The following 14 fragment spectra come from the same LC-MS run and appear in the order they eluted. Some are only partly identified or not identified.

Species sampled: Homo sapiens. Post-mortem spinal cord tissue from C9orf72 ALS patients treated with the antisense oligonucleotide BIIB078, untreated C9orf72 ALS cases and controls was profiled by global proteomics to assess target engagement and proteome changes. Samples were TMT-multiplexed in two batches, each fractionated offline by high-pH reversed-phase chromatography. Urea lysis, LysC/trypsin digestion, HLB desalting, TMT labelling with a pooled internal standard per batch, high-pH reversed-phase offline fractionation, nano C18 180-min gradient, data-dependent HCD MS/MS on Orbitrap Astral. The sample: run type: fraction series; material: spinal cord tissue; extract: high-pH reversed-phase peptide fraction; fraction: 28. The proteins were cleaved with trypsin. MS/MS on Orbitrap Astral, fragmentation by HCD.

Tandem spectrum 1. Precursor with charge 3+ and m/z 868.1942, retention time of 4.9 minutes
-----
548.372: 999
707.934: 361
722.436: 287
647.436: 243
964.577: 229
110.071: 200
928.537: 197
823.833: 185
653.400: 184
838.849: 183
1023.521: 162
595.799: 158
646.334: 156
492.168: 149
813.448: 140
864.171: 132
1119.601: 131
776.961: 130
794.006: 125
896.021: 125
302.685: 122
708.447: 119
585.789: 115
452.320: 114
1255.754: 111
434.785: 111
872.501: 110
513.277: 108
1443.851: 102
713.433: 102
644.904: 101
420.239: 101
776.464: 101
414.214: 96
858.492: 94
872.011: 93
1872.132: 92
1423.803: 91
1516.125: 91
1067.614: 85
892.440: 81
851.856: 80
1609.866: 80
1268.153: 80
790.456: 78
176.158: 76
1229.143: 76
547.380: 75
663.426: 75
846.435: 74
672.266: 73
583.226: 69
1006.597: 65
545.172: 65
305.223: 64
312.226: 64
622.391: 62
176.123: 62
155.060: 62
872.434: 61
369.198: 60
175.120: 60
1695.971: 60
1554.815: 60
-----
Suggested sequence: [TMTpro]-DIK[TMTpro]PAATHHYLVVPK[TMTpro] as its M+1 isotope, probability 99%
Fragment matches: 548.372: y2; 647.436: y3; 110.071: H immonium; 928.537: b11++; 653.400: b7++; 513.277: int. HYLV; 713.433: b8-NH3++; 420.239: b1; 414.214: int. HYL; 1067.614: b14-NH3++; 790.456: b9++; 312.226: int. LVV

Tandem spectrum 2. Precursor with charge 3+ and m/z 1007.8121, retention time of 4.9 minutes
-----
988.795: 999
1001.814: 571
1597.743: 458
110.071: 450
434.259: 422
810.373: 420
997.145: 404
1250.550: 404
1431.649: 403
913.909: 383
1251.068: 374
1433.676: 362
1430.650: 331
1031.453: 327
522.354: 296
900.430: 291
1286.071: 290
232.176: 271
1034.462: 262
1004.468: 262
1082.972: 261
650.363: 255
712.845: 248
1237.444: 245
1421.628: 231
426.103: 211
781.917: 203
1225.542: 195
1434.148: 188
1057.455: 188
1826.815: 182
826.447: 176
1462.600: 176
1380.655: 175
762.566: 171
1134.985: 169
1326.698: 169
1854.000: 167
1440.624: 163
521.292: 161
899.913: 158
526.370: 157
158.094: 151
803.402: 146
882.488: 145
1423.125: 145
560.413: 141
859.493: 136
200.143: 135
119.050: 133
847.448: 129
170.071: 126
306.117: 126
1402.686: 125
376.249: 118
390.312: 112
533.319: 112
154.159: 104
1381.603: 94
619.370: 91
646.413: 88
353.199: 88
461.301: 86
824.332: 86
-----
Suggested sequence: [TMTpro]-ESPLQTPTEDGSEEPGSETSDAK[TMTpro] + a sodium ion in place of a proton (+21.982 Da) (site open), probability 30%
Fragment matches: 1001.814: precursor-H2O+++; 1597.743: y13; 434.259: b1; 1251.068: y21++; 1031.453: y17++; 522.354: y2; 1286.071: y22-NH3++; 1826.815: b14; 521.292: b2; 859.493: b5; 619.370: y3-H2O

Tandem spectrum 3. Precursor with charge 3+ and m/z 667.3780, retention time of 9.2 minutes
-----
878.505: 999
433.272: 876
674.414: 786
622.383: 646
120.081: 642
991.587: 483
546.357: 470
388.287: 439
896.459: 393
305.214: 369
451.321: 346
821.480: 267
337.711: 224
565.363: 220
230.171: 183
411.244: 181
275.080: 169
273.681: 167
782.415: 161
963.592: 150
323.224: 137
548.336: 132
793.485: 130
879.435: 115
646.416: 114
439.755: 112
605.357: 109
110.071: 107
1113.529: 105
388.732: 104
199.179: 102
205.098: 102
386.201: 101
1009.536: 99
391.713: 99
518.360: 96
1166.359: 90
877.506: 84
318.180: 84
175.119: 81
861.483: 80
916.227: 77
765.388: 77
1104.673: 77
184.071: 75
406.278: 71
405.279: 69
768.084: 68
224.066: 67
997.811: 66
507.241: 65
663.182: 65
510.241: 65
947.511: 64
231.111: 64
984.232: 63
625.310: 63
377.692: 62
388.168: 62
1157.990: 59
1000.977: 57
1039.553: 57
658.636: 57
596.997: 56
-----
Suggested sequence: [TMTpro]-QIQFGLINC[Carbamidomethyl]GNK[TMTpro], probability 99%
Fragment matches: 878.505: b5; 433.272: b1; 674.414: b3; 622.383: y3; 120.081: F immonium; 991.587: b6; 546.357: b2; 896.459: y5; 305.214: intact tag; 451.321: y1; 821.480: b4; 565.363: y2; 275.080: int. NC[Carbamidomethyl]; 782.415: y4; 963.592: a6; 548.336: y2-NH3; 793.485: a4; 879.435: y5-NH3; 646.416: a3; 605.357: y3-NH3; 205.098: int. FG; 1009.536: y6; 391.713: y4++; 518.360: a2; 318.180: int. FGL; 861.483: b5-NH3; 765.388: y4-NH3; 1104.673: b7; 405.279: a1; 388.168: int. INC[Carbamidomethyl]

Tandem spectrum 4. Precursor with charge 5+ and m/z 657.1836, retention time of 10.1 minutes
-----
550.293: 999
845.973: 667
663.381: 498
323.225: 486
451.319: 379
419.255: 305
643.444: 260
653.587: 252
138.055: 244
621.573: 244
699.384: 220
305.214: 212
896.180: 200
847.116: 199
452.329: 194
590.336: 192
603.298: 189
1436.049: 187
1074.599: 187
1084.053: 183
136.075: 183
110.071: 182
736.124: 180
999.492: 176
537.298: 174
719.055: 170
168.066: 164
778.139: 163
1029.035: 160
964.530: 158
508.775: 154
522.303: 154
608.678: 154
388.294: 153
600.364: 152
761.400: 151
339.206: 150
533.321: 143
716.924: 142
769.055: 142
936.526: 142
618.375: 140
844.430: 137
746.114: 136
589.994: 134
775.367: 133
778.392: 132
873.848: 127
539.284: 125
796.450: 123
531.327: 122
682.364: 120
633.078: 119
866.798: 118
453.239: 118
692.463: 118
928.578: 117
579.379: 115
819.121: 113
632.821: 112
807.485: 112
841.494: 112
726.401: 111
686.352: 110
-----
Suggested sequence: [TMTpro]-NMLPSTPLK[TMTpro]PPVPNLHEDIQK[TMTpro] as its M+1 isotope, probability 99%
Fragment matches: 550.293: b2; 845.973: y12++; 663.381: b3; 451.319: y1; 419.255: b1; 643.444: int. PLK[TMTpro]; 653.587: precursor-NH3^5; 699.384: y9++; 305.214: intact tag; 110.071: H immonium; 537.298: y6++; 522.303: a2; 936.526: y5; 746.114: y14+++; 692.463: y3; 928.578: int. PSTPLK[TMTpro]; 579.379: y2; 807.485: y4

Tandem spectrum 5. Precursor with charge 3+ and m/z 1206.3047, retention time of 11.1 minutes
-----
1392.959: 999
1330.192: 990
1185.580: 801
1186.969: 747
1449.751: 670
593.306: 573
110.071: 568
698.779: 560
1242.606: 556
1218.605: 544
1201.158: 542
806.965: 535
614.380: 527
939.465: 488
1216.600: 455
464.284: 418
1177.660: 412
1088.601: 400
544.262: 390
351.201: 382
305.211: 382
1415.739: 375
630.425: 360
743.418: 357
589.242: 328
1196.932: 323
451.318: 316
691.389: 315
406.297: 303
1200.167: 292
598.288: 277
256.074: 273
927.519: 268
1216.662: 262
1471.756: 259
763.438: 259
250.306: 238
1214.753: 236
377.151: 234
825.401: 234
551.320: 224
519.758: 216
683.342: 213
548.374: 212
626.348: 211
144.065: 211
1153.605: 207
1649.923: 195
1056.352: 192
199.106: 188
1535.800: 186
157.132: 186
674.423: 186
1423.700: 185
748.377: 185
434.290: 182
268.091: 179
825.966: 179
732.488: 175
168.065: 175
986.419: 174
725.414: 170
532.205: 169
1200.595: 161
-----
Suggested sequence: [TMTpro]-GYENGNFVGPTIISNVK[TMTpro]PNMTC[Carbamidomethyl]YK[TMTpro] as its M+1 isotope, probability 65%; or [TMTpro]-GYENGNFVGPTIISNVK[TMTpro]PN[Deamidated]MTC[Carbamidomethyl]YK[TMTpro], probability 10%; or [TMTpro]-GYENGNFVGPTIISN[Deamidated]VK[TMTpro]PNMTC[Carbamidomethyl]YK[TMTpro], probability 5%
Fragment matches for the first candidate: 1185.580: b8; 1242.606: b9; 614.380: y2; 1088.601: y13++; 305.211: intact tag; 1415.739: y20-H2O++; 451.318: y1; 1200.167: b17++; 825.401: b5; 626.348: a3; 1649.923: y8; 1535.800: b12-H2O; 1423.700: b11-NH3; 434.290: y1-NH3

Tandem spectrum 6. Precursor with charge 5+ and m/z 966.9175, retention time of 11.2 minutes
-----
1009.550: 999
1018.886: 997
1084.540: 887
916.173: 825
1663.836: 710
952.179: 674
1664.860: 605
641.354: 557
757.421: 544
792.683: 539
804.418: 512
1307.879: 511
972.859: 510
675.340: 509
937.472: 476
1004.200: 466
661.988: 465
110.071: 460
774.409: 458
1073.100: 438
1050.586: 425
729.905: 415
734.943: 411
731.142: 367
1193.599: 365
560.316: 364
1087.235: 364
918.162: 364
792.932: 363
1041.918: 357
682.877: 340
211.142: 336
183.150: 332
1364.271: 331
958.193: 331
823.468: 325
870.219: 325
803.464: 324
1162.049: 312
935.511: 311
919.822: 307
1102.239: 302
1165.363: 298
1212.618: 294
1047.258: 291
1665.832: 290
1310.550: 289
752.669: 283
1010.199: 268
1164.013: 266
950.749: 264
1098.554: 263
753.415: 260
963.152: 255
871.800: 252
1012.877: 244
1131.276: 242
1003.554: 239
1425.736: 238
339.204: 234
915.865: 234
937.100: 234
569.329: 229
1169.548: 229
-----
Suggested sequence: [TMTpro]-YAPTEK[TMTpro]GLHQMGIK[TMTpro]YDGNHIPGSPLQFYVDAINSR as its M+1 isotope, probability 90%
Fragment matches: 1009.550: b13-NH3++; 1084.540: y9; 1663.836: y15; 641.354: b12+++; 972.859: b18+++; 675.340: y6; 937.472: y8; 110.071: H immonium; 774.409: y7; 734.943: b8++; 560.316: y5; 1364.271: b16-H2O++; 803.464: b9++; 1212.618: y10; 339.204: int. PLQ

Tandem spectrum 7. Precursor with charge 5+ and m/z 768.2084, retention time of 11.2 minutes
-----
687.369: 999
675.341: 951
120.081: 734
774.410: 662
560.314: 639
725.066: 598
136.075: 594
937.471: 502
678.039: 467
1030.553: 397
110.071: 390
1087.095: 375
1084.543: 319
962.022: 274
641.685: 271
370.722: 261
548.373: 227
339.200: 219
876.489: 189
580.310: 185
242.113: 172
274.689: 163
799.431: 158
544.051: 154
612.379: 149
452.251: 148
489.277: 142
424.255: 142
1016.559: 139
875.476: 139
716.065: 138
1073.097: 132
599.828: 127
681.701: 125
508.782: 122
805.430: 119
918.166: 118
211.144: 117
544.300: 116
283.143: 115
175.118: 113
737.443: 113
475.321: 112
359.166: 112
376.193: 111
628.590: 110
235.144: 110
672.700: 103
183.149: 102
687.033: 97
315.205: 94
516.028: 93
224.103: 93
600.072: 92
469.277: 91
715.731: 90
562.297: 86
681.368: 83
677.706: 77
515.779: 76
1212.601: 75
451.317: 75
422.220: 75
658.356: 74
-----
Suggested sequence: [TMTpro]-GLHQMGIK[TMTpro]YDGNHIPGSPLQFYVDAINSR as its M+1 isotope, probability 99%
Fragment matches: 687.369: b13+++; 675.341: y6; 120.081: F immonium; 774.410: y7; 560.314: y5; 725.066: b14+++; 136.075: Y immonium; 937.471: y8; 1030.553: b13++; 110.071: H immonium; 1087.095: b14++; 1084.543: y9; 962.022: b12++; 641.685: b12+++; 370.722: b4++; 339.200: int. PLQ; 876.489: b10++; 580.310: int. PGSPLQ; 242.113: int. PGS; 612.379: b3; 452.251: int. PGSPL; 489.277: y4; 875.476: b19+++; 805.430: b17+++; 918.166: b20+++; 211.144: int. IP; 175.118: y1; 737.443: b8++; 475.321: b2; 359.166: y3-NH3; 376.193: y3; 183.149: int. IP-CO; 224.103: int. PGS-H2O; 1212.601: y10

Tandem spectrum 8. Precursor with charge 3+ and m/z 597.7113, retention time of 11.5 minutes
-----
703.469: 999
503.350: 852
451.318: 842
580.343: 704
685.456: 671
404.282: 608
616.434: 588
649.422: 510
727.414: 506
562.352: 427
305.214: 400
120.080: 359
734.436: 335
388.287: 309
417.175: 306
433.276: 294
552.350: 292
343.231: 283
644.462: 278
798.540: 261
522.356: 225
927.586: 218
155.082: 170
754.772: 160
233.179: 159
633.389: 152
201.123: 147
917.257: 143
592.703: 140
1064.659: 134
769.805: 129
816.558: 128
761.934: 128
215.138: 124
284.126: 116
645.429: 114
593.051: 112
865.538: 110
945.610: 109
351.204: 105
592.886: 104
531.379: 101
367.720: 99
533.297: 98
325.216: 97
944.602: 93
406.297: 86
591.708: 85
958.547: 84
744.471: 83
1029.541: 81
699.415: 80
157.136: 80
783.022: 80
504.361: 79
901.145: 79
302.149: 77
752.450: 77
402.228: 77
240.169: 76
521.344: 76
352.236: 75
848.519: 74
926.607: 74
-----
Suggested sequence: none found

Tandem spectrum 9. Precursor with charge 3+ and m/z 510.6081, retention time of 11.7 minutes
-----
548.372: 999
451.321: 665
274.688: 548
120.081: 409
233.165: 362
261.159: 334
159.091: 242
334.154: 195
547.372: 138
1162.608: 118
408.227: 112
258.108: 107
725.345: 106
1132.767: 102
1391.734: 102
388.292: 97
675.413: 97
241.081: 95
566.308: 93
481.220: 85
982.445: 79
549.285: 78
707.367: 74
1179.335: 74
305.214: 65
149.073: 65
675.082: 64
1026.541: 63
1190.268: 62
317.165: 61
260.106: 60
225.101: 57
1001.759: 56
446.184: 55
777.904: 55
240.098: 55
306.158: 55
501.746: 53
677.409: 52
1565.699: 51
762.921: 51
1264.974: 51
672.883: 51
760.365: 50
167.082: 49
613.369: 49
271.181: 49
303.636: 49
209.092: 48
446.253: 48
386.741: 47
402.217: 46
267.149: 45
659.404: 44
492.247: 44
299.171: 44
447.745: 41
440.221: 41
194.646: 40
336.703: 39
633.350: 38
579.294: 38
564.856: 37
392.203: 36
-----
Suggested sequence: LFFWMQEPK[TMTpro], probability 99%
Fragment matches: 548.372: y2; 451.321: y1; 274.688: y2++; 120.081: F immonium; 233.165: a2; 261.159: b2; 159.091: W immonium; 334.154: int. FW; 408.227: b3; 258.108: int. QE; 725.345: b5; 481.220: int. FFW; 982.445: b7; 305.214: intact tag; 260.106: int. MQ; 446.184: int. WMQ; 240.098: int. QE-H2O; 306.158: int. FW-CO; 677.409: y3; 659.404: y3-H2O

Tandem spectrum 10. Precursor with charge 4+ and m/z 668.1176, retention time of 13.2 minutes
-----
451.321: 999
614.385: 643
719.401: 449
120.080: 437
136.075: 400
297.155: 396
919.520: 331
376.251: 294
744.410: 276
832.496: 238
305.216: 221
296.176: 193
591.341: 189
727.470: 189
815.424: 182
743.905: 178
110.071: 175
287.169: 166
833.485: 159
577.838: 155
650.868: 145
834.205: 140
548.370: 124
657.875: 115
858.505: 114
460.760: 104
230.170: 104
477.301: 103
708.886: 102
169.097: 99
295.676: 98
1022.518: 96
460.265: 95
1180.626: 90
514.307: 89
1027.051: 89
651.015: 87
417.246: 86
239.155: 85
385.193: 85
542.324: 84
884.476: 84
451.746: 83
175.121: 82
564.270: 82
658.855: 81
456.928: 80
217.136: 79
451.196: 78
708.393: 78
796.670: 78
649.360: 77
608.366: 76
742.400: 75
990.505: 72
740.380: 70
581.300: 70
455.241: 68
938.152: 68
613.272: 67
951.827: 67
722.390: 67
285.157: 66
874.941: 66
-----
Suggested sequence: [TMTpro]-ATNQISPAQVQGYFMLYK[TMTpro] as its M+2 isotope, probability 99%
Fragment matches: 451.321: y1; 614.385: y2; 719.401: b4; 120.080: F immonium; 136.075: Y immonium; 297.155: int. PAQ; 919.520: b6; 376.251: b1; 832.496: b5; 305.216: intact tag; 591.341: b3; 727.470: y3; 858.505: y4; 477.301: b2; 169.097: int. PA; 285.157: int. VQG

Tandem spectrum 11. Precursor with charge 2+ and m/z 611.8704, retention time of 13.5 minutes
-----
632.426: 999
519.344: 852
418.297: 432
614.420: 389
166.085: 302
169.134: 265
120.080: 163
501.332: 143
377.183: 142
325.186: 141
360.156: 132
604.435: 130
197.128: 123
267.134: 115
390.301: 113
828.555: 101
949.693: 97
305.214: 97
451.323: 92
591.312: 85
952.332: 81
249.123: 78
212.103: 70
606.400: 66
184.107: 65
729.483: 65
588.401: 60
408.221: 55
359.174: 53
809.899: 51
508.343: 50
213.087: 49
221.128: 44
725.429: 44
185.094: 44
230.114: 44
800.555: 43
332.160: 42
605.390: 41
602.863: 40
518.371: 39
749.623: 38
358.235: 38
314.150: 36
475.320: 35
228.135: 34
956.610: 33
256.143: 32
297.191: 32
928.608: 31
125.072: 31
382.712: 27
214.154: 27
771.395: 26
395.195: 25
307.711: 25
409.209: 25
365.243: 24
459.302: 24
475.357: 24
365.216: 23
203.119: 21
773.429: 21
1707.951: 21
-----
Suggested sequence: [TMTpro]-ITIPVQTF, probability 99%
Fragment matches: 632.426: b3; 519.344: b2; 418.297: b1; 614.420: b3-H2O; 166.085: y1; 169.134: int. PV-CO; 120.080: F immonium; 501.332: b2-H2O; 377.183: y3-H2O; 325.186: int. PVQ; 604.435: a3; 197.128: int. PV; 267.134: y2; 390.301: a1; 828.555: b5; 305.214: intact tag; 591.312: y5; 249.123: y2-H2O; 212.103: int. QT-H2O; 729.483: b4; 230.114: int. QT; 800.555: a5; 602.863: precursor-H2O++; 228.135: int. VQ; 956.610: b6; 928.608: a6; 395.195: y3

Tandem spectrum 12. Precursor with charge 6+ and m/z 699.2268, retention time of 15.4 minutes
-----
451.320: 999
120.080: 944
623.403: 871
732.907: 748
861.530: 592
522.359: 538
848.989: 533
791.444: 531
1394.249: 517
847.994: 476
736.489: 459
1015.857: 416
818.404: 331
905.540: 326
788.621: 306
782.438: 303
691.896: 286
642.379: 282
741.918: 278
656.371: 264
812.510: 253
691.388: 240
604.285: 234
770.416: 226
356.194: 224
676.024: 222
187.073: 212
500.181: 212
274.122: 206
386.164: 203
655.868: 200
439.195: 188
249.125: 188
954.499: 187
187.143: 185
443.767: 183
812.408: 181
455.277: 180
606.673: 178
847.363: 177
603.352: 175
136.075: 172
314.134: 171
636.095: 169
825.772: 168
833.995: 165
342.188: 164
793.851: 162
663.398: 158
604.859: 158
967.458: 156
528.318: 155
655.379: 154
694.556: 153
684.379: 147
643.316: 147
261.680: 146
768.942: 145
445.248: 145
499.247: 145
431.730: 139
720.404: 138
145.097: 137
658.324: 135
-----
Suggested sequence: [TMTpro]-GITSVVPSHQATVLLFEPSNGTLLAVMDGNVITAK[TMTpro] as its M+2 isotope, probability 85%
Fragment matches: 451.320: y1; 120.080: F immonium; 623.403: y3; 732.907: b12-H2O++; 861.530: b6; 522.359: y2; 791.444: b13++; 847.994: b14++; 736.489: y4; 782.438: b13-H2O++; 691.896: b11++ iso1; 741.918: b12++; 656.371: b10++ iso1; 691.388: b11++; 386.164: int. DGNV; 655.868: b10++; 314.134: int. EPS; 663.398: b4; 261.680: y2++

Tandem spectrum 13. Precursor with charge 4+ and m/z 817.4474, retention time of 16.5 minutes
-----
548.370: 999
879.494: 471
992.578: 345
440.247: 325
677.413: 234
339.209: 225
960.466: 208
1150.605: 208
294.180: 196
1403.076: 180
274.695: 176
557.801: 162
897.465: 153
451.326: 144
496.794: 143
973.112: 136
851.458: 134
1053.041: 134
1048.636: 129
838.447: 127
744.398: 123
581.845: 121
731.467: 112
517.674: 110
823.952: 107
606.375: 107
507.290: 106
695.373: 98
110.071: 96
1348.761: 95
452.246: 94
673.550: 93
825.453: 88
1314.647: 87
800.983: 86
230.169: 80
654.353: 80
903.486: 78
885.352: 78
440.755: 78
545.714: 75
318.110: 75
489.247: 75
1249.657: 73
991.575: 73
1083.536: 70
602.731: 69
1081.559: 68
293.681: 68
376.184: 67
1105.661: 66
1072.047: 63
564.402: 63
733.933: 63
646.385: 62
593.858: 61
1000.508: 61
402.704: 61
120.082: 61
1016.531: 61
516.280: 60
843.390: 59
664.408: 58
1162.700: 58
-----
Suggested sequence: [TMTpro]-LSTAMALIGGPPVVFLDEPTTGMDPK[TMTpro] as its M+1 isotope, probability 90%
Fragment matches: 548.370: y2; 879.494: b6; 992.578: b7; 677.413: b4; 1150.605: y8; 294.180: int. PPV; 274.695: y2++; 451.326: y1; 851.458: y5; 606.375: b3; 1105.661: b8; 1072.047: y18-H2O++; 646.385: y3-NH3; 120.082: F immonium; 1162.700: b9

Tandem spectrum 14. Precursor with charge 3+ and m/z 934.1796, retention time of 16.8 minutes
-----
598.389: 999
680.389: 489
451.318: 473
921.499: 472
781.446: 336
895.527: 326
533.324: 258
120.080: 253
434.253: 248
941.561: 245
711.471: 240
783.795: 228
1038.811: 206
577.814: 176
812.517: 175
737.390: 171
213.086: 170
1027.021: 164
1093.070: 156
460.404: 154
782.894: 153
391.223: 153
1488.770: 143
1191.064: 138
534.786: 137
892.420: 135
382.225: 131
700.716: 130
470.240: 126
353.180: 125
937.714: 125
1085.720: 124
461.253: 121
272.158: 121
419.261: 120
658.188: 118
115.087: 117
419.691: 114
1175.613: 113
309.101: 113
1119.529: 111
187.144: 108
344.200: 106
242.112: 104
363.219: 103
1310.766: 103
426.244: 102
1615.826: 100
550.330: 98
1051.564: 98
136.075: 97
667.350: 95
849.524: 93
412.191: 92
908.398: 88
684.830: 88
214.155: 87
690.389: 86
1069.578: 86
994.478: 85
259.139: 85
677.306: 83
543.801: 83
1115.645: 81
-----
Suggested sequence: [TMTpro]-EVFTRFC[Carbamidomethyl]TGLTQ[Deamidated]IETLFK[TMTpro] as its M+1 isotope, probability 80%; or [TMTpro]-EVFTRFC[Carbamidomethyl]TGLTQIETLFK[TMTpro] as its M+2 isotope, probability 10%
Fragment matches for the first candidate: 598.389: y2; 680.389: b3; 451.318: y1; 781.446: b4; 533.324: b2; 120.080: F immonium; 434.253: b1; 941.561: y5; 711.471: y3; 812.517: y4; 1093.070: b16-NH3++; 272.158: int. TGL; 1051.564: y15-H2O++